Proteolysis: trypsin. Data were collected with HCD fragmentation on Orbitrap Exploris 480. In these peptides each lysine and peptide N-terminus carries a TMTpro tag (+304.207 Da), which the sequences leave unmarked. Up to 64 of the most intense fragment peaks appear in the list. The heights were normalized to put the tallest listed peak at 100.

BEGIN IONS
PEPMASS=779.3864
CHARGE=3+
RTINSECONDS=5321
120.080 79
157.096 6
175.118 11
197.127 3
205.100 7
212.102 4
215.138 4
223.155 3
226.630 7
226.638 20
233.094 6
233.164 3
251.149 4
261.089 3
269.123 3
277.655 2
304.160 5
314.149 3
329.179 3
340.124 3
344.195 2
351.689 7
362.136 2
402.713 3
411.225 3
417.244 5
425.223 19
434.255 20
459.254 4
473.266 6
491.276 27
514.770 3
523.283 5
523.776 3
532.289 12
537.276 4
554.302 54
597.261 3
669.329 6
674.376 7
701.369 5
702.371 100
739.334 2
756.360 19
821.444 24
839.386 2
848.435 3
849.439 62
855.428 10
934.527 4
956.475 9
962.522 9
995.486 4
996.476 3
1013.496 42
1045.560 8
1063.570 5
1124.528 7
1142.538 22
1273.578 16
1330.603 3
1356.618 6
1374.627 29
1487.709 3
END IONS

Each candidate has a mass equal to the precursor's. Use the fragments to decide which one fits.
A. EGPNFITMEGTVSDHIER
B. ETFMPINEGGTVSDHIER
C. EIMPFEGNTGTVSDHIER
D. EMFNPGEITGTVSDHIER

(A)
Counting the matched b and y ions gives 20 for A, 11 for B, 11 for C and 11 for D.

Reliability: very strong, 99%
Labelled peaks:
175.118 y1
304.160 y2
417.244 y3
554.302 y4
277.655 y4 2+
669.329 y5
756.360 y6
855.428 y7
956.475 y8
1013.496 y9
1142.538 y10
1273.578 y11
1374.627 y12
1487.709 y13
434.255 b1
491.276 b2
702.371 b4
849.439 b5
962.522 b6
1063.570 b7
537.276 y4-NH3
739.334 y6-NH3
995.486 y9-H2O
996.476 y9-NH3
1124.528 y10-H2O
1356.618 y12-H2O
473.266 b2-H2O
1045.560 b7-H2O
674.376 a4
821.444 a5
934.527 a6
197.127 int(IT-H2O)
205.100 int(TM-CO)
212.102 int(PN)
215.138 int(IT)
223.155 int(HI-CO)
233.094 int(TM)
251.149 int(HI)
261.089 int(ME)
269.123 int(GPN)
340.124 int(SDH)
362.136 int(TME)
120.080 imm(F)